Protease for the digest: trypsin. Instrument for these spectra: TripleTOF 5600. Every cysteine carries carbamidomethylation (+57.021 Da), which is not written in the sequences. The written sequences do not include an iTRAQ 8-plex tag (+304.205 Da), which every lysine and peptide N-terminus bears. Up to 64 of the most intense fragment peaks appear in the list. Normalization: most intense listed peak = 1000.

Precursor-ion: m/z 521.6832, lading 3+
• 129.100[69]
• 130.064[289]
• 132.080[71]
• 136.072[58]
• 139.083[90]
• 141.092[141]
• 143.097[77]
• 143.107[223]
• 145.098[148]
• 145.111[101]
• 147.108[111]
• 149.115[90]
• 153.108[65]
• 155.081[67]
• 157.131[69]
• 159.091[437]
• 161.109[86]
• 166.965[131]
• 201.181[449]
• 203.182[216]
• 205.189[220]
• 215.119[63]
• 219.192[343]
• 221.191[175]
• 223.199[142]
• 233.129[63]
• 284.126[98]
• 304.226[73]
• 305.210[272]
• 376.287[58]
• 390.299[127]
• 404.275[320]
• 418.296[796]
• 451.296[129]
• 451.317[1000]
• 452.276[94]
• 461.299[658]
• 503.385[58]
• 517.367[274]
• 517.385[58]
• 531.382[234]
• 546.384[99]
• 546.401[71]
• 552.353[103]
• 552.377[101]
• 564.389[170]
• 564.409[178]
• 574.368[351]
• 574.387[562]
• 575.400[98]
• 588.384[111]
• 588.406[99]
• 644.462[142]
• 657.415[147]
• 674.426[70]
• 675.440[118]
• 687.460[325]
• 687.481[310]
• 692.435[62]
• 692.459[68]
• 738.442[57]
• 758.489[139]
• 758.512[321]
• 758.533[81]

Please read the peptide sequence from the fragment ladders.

Precursor neutral mass is 1562.028 Da (m/z 521.6832, charge state 3+).

y series | from C-terminus | start H2O + H+ (19.018):
y1 451.317: +432.299 = K(+304.21)
y2 564.409: +113.092 = L/I
y3 692.459: +128.050 = Q
From the last y ion to the intact peptide (MH+): 870.58 = an unassigned stretch

b ions read from the N-terminal end; the starting point is a proton (1.007):
b1 404.275: +403.268 = V with the terminal +304.21
b2 461.299: +57.024 = G
b3 574.387: +113.088 = L/I
b4 687.460: +113.073 = L/I
b5 758.512: +71.052 = A

Given the precursor mass, the b ion at 758.512 and the y ion at 692.459 break bonds that are 113.07 apart: L/I

It matches VGILAIQLK, which is 1562.038 Da by calculation. The steps do not tell L from I, so the letters chosen there are not shown by the ladders.

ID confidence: almost certain
Assignments: 305.210 -> tag ion | 376.287 -> a(1) | 404.275 -> b(1) | 451.317 -> y(1) | 461.299 -> b(2) | 546.384 -> a(3) | 564.409 -> y(2) | 574.387 -> b(3) | 675.440 -> y(3)-NH3 | 687.460 -> b(4) | 692.459 -> y(3) | 758.512 -> b(5)